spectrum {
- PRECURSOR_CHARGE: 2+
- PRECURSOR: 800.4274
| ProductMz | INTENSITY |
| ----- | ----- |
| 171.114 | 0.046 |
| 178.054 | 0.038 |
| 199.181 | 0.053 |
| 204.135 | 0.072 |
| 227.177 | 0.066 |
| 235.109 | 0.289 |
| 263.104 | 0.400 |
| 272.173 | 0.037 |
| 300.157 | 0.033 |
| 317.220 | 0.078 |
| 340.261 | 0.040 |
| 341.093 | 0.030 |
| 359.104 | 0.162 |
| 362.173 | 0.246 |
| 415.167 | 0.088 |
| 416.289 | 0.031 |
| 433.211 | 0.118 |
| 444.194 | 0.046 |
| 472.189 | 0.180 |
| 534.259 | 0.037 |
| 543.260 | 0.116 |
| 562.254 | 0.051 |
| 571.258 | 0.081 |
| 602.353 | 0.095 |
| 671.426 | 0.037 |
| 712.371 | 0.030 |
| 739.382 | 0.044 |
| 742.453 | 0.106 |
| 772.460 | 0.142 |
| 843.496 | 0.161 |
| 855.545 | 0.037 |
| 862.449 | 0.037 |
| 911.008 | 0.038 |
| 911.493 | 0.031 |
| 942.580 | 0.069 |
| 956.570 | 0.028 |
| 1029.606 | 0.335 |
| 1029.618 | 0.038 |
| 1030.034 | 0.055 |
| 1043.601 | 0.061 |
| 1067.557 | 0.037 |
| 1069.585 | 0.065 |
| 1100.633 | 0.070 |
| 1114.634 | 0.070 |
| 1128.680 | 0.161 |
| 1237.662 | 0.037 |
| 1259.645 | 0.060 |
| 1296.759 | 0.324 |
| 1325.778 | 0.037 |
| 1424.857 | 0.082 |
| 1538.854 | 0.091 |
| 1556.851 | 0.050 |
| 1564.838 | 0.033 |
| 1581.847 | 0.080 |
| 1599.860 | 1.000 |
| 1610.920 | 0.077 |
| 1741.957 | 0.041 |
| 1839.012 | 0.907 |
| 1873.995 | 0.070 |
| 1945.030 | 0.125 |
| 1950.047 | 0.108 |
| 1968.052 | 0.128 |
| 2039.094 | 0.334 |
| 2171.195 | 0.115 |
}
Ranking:
1. C(+39.99)GSALVSSLATGLKPR [likely]
Peak annotations:
y2 +PR: 272.173
y6: 671.426
y8 +LA: 855.545
y9 +S: 942.580
y10 +S: 1029.606
y11 +V: 1128.680
b4: 359.104
b5 +L: 472.189
b6 +V: 571.258
b4-18: 341.093
a5: 444.194
a6: 543.260
precursor: 1599.860

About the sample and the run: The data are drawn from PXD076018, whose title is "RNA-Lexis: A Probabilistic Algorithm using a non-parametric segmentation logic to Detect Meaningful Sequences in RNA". organism=Homo sapiens. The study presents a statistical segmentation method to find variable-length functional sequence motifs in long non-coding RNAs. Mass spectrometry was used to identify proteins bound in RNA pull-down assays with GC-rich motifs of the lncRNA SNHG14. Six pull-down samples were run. The digestion used trypsin. The peptides were measured on Orbitrap Exploris 480. Fragment peaks have been charge-reduced to 1+ wherever their charge could be determined.